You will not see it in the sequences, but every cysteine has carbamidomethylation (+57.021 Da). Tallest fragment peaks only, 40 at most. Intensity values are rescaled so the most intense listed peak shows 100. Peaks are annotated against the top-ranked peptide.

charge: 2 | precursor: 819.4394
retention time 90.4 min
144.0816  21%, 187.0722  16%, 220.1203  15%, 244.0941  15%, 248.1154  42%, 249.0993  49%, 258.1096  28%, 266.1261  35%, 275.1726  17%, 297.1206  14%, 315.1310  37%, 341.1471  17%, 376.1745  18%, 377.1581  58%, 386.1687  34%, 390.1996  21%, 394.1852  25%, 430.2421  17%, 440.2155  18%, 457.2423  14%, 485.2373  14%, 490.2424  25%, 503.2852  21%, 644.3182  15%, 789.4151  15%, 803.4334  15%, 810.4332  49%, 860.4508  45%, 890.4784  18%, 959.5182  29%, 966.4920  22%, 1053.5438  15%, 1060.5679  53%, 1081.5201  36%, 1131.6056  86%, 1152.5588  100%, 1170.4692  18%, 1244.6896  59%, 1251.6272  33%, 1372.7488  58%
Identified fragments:
b2-H2O: 248.1154
b2-NH3: 249.0993
b2: 266.1261
b3-H2O: 376.1745
b3-NH3: 377.1581
b3: 394.1852
b4-NH3: 490.2424
y7: 789.4151
precursor-H2O++: 810.4332
y8: 860.4508
y9: 959.5182
y10: 1060.5679
y11: 1131.6056
y12: 1244.6896
y13: 1372.7488
Best candidate: QHQIATVATEIEAAR
Confidence: secure, 99%
Modifications: none; Molecular formula: C69H116N22O24; Precursor mass error: +6.7 ppm; Intensity explained: 52%; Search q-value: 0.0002; Precursor neutral mass: 1636.864 Da; Termini: one end was not made by the enzyme; Residues whose order the peaks leave open: Q1-H2, T9-R15

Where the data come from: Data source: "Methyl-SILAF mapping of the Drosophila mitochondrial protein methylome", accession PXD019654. Material from Drosophila melanogaster was analysed. The enzyme used for digestion was trypsin. Fragmentation used: HCD.